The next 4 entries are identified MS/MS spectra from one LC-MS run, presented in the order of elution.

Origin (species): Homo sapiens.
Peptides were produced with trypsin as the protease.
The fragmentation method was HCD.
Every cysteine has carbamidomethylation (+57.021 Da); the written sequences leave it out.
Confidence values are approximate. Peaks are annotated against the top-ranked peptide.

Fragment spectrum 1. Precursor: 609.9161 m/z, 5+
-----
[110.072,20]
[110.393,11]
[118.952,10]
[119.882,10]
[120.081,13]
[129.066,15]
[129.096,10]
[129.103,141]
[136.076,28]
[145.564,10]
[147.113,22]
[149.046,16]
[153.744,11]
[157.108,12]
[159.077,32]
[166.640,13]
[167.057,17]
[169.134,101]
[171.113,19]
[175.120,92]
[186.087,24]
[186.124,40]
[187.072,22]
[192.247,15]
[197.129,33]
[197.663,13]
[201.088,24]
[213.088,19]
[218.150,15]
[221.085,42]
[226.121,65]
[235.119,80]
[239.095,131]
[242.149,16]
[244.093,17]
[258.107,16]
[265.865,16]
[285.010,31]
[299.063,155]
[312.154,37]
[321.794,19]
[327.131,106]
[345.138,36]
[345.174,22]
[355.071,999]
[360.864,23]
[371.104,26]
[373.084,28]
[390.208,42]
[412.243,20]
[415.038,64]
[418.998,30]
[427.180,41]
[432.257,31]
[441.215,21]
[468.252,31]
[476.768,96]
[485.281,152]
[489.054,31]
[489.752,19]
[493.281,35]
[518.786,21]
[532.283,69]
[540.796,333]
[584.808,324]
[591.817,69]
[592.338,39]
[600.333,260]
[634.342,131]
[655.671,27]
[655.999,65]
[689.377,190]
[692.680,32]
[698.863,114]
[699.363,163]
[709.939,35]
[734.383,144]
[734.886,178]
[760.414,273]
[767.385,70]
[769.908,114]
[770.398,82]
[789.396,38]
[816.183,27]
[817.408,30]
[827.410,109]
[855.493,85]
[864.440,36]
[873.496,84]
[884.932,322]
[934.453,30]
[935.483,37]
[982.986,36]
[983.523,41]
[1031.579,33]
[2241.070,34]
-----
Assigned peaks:
m/z 540.796: b10(2+)
m/z 584.808: y9(2+)
m/z 884.932: y15(2+)
m/z 734.886: y12(2+) iso1
m/z 699.363: y11(2+) iso1
m/z 734.383: y12(2+)
m/z 634.342: y10(2+)
m/z 769.908: y13(2+)
m/z 698.863: y11(2+)
m/z 827.410: y14(2+)
m/z 476.768: b9(2+)
m/z 175.120: y1
m/z 532.283: b10-NH3(2+)
m/z 390.208: y9(3+)
m/z 427.180: int PVDD
m/z 186.124: b2
m/z 789.396: b15(2+)
m/z 935.483: b9-NH3
m/z 312.154: int PVD
m/z 982.986: y17(2+)
m/z 468.252: b9-NH3(2+)
m/z 432.257: y3
m/z 934.453: y16(2+)
m/z 655.671: y17(3+)
m/z 360.864: b10(3+)
m/z 412.243: b8(2+)
m/z 258.107: int DAA
m/z 157.108: y1-H2O
Rank 1: KGKPNIGQEQPVDDAAEVPQREPEKER at M+1 0.90
Modified residues: none
Chemical formula: C128H210N40O46
Cleavages seen: 14 of 26
Source protein: Protein OS-9 (OS9, Q13438)
Neutral mass: 3044.544 Da (M+1 peak)

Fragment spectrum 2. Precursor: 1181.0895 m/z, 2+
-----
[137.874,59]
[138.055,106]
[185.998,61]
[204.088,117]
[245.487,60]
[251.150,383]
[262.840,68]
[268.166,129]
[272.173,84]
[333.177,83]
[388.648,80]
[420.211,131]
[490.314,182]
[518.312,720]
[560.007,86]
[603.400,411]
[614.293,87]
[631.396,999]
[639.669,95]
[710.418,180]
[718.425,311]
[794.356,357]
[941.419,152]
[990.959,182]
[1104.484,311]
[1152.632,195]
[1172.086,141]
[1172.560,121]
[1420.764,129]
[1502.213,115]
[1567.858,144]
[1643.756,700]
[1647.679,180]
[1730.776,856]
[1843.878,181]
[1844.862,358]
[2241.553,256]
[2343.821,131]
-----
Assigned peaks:
m/z 631.396: b6
m/z 1730.776: y16
m/z 518.312: b5
m/z 1643.756: y15
m/z 603.400: a6
m/z 251.150: int LH
m/z 794.356: y8
m/z 718.425: b7
m/z 1104.484: y10
m/z 490.314: a5
m/z 990.959: y18(2+)
m/z 1843.878: y17
m/z 941.419: y9
m/z 1172.086: precursor-H2O(2+)
m/z 420.211: y4
m/z 268.166: b3
m/z 1420.764: b13
m/z 1172.560: precursor-NH3(2+)
m/z 333.177: y3
Rank 1: GPLLHISPAEELYFGSTESGEK 0.90
Modified residues: none
Chemical formula: C106H161N25O36
Cleavages seen: 10 of 21
Source protein: Motile sperm domain-containing protein 2 (MOSPD2, Q8NHP6)
Neutral mass: 2360.164 Da

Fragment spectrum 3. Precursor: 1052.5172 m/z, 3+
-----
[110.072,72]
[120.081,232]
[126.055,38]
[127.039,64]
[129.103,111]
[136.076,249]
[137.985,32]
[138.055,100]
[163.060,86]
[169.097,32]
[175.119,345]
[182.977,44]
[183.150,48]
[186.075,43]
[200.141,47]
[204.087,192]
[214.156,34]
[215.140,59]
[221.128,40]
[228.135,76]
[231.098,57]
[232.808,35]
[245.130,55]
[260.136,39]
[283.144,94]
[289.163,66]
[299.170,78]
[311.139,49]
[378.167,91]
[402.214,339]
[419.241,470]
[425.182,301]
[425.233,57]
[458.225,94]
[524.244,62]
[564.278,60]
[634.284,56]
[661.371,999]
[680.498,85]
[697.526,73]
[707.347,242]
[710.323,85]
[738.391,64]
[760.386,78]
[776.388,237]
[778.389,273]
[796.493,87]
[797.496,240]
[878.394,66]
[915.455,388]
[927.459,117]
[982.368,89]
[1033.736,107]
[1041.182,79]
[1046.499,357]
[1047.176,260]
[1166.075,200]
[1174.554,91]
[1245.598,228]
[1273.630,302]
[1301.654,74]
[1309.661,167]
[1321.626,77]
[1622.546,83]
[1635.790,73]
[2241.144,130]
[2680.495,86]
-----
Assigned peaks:
m/z 915.455: y9
m/z 1046.499: y10
m/z 175.119: y1
m/z 1273.630: y24(2+)
m/z 425.182: b3
m/z 778.389: y8
m/z 136.076: Imm-Y
m/z 707.347: y7
m/z 120.081: Imm-F
m/z 1245.598: y12
m/z 1166.075: y22(2+)
m/z 927.459: y17(2+)
m/z 283.144: a2
m/z 458.225: y9(2+)
m/z 1174.554: y11
m/z 760.386: b14(2+)
m/z 299.170: int NLA
m/z 228.135: int NL
m/z 1301.654: b12
m/z 1635.790: y15
m/z 110.072: Imm-H
m/z 311.139: b2
m/z 200.141: int NL-CO
Rank 1: YFNLASQGGHILAFYNLAQMHASGTGVMR at M+1 0.90
Modified residues: none
Chemical formula: C141H212N40O39S2
Cleavages seen: 13 of 28
Source protein: Protein sel-1 homolog 1 (SEL1L, Q9UBV2)
Neutral mass: 3154.530 Da (M+1 peak)

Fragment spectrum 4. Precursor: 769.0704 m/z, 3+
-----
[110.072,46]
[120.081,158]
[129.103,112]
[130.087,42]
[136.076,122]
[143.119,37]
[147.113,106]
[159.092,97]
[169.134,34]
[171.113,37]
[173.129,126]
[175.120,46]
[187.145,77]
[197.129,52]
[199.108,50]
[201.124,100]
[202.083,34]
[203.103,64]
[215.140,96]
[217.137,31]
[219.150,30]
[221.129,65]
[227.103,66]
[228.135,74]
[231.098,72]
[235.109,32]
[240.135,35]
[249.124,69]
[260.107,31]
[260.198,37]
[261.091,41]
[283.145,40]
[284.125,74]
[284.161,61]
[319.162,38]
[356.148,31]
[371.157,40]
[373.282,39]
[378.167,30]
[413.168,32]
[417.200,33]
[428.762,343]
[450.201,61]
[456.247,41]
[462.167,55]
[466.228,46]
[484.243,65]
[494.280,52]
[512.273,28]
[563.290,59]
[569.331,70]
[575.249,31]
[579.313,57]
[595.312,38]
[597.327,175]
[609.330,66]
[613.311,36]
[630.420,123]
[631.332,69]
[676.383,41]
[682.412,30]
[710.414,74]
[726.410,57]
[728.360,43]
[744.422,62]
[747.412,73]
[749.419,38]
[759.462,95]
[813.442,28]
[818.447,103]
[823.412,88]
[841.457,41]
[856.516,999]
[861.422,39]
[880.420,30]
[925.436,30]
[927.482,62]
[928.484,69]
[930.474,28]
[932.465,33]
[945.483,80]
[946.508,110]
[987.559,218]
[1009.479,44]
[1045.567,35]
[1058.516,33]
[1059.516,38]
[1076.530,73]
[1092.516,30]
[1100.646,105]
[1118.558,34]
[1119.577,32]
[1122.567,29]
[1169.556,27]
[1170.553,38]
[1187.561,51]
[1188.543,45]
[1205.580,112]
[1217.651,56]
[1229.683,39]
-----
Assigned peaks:
m/z 856.516: y8
m/z 428.762: y8(2+)
m/z 987.559: y9
m/z 597.327: int PEGSLL
m/z 173.129: int SL-CO
m/z 630.420: y6
m/z 1205.580: b11
m/z 129.103: y1-H2O
m/z 147.113: y1
m/z 1100.646: y10
m/z 201.124: int SL
m/z 215.140: b2
m/z 759.462: y7
m/z 945.483: b9
m/z 187.145: y3(2+)
m/z 284.125: int PEG
m/z 1076.530: b10
m/z 928.484: b9-H2O iso1
m/z 631.332: b6
m/z 227.103: int PE
m/z 484.243: int PEGSL
m/z 744.422: b7
m/z 927.482: b9-H2O
m/z 284.161: b3-H2O
m/z 726.410: b7-H2O
m/z 462.167: int SNME
m/z 494.280: y9(2+)
m/z 197.129: b2-H2O
m/z 1187.561: b11-H2O
m/z 199.108: int PE-CO
m/z 1188.543: b11-NH3
m/z 130.087: y1-NH3
m/z 261.091: int ME
m/z 371.157: int PEGS
m/z 1229.683: y11
m/z 373.282: y3
m/z 1059.516: b10-NH3
m/z 260.198: y2
m/z 202.083: int SN
m/z 417.200: int SLTN(deam)
m/z 1058.516: b10-H2O
m/z 813.442: b8-H2O
Rank 1: LTSLTN(deam)ISNMEIMPEGSLLIK 0.90
Modified residues: deamidation on N6
Chemical formula: C100H173N23O34S2
Cleavages seen: 13 of 20
Source protein: Protein FAM187B (FAM187B, Q17R55)
Neutral mass: 2304.189 Da